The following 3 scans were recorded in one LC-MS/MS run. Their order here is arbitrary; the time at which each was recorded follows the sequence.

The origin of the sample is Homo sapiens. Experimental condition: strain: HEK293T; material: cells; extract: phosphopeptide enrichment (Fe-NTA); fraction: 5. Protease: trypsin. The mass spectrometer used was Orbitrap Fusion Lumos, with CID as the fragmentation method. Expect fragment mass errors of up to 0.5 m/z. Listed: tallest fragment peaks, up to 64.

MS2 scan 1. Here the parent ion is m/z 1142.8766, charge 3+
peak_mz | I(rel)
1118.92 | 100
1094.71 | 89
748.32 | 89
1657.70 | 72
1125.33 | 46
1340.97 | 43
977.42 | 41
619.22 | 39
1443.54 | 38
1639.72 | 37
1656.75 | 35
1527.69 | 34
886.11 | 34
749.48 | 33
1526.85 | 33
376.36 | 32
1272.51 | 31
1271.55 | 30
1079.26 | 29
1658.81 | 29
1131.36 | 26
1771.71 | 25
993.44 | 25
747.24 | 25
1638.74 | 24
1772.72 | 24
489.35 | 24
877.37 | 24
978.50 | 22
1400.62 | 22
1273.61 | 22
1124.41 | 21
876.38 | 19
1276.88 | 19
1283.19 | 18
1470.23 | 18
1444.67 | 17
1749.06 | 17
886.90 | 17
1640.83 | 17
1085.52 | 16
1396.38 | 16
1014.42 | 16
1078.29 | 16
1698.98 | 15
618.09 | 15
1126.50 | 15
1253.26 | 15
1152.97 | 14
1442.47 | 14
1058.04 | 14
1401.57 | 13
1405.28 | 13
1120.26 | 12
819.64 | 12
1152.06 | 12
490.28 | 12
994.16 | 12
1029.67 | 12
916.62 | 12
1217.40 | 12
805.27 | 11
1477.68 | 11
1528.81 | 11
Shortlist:
  [+229.1629]-EFLEPDS[+79.9663]WETLDQQQFFTEEELK[+229.1629] (probable)
  [+229.1629]-EFLEPDSWET[+79.9663]LDQQQFFTEEELK[+229.1629] (outside chance)
The peaks do not settle the modification site.
Peaks accounted for under the best match: 376.36 is y1, 747.24 is y4, 876.38 is y5, 977.42 is y6, 1124.41 is y7, 1271.55 is y8, 1527.69 is y10, 993.44 is y14²⁺, 619.22 is b3, 748.32 is b4, 1442.47 is b9, 1656.75 is b11, 1771.71 is b12, 1014.42 is b14²⁺, 1078.29 is b15²⁺, 1152.06 is b16²⁺, 1340.97 is b19²⁺, 1405.28 is b20²⁺, 1029.67 is b15-H3PO4²⁺, 489.35 is y2 or y6²⁺, 886.11 is y12²⁺ or b12²⁺, 1638.74 is y11-NH3 or b11-H2O, 749.48 is b4+i, 978.50 is y6+i, 1528.81 is y10+i, 1772.72 is b12+i
Eluted at 112.8 min

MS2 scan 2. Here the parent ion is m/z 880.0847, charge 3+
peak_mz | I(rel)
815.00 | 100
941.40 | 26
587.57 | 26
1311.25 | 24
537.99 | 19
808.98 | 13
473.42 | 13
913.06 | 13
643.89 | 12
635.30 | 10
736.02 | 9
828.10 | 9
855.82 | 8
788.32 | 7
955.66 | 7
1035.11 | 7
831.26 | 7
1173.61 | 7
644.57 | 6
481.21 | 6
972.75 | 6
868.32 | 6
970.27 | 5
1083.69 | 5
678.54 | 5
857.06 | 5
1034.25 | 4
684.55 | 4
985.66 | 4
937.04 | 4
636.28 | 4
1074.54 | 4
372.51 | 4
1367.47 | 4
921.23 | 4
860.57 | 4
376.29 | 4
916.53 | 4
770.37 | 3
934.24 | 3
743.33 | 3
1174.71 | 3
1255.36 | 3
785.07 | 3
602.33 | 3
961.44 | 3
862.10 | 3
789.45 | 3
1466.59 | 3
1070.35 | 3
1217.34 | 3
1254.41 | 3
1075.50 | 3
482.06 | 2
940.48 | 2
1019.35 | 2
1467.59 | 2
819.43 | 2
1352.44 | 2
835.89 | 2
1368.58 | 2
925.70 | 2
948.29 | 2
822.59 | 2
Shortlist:
  [+229.1629]-RLEDAFIVIS[+79.9663]DS[+79.9663]DGEEPK[+229.1629] (secure)
Peaks accounted for: 376.29 is y1, 473.42 is y2, 602.33 is y3, 788.32 is y5, 1352.44 is y9, 913.06 is y13²⁺, 948.29 is y14²⁺, 743.33 is b4, 961.44 is b6, 1074.54 is b7, 537.99 is b7²⁺, 1173.61 is b8, 587.57 is b8²⁺, 643.89 is b9²⁺, 785.07 is b11²⁺, 868.32 is b12²⁺, 770.37 is y5-H2O, 1254.41 is y9-H3PO4, 1367.47 is y10-H3PO4, 1466.59 is y11-H3PO4, 678.54 is b10-H3PO4²⁺, 736.02 is b11-H3PO4²⁺, 819.43 is b12-H3PO4²⁺, 635.30 is b9-NH3²⁺ or b9-H2O²⁺, 789.45 is y5+i, 1075.50 is b7+i, 1174.71 is b8+i, 1368.58 is y10-H3PO4+i, 1467.59 is y11-H3PO4+i
Eluted at 95.3 min

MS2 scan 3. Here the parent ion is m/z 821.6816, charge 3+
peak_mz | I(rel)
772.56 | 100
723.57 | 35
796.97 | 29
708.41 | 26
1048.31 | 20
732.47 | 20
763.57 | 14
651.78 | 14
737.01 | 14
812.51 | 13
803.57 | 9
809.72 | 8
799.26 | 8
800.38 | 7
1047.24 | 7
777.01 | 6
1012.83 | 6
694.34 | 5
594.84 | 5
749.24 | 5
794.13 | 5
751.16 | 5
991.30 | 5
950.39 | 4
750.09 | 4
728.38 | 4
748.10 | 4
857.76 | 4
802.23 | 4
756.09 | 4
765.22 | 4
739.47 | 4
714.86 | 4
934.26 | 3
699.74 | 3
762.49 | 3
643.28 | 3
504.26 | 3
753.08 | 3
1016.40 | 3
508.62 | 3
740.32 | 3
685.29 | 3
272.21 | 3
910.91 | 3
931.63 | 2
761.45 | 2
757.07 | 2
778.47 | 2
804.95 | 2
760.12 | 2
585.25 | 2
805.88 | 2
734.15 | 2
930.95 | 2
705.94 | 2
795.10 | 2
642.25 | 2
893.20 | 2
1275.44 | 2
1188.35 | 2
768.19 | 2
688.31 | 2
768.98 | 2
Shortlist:
  [+229.1629]-HSMGPGGYGDNLGGGQM[+15.9949]YS[+79.9663]PR (secure)
Peaks accounted for: 272.21 is y2, 749.24 is y5, 934.26 is y7, 991.30 is y8, 1048.31 is y9, 1275.44 is y11, 642.25 is b4, 739.47 is b5, 1016.40 is b8, 594.84 is b10²⁺, 651.78 is b11²⁺, 708.41 is b12²⁺, 737.01 is b13²⁺, 765.22 is b14²⁺, 857.76 is b16²⁺, 1012.83 is b18²⁺, 504.26 is y4-H3PO4, 893.20 is y8-H3PO4, 950.39 is y9-H3PO4, 796.97 is y14-H2O²⁺
Eluted at 22.7 min